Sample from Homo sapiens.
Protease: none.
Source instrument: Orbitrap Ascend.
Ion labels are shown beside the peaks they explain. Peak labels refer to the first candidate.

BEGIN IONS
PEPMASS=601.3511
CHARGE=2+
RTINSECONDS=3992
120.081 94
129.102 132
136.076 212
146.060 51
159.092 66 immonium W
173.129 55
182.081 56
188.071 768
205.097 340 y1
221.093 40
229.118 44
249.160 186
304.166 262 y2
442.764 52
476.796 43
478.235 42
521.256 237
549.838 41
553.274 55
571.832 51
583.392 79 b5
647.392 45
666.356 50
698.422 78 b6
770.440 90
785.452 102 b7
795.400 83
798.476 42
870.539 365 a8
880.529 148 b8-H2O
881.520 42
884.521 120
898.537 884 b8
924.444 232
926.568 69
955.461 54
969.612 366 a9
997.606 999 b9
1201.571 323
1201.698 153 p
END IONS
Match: KVKQVDSIVW
Confidence in the match: very high
Lower-ranked matches: none
Modifications: none
Backbone bonds with an ion: 5 of 9
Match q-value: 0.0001
Protein: SLAM family member 7 (SLAMF7, Q9NQ25)
Precursor neutral mass: 1200.688 Da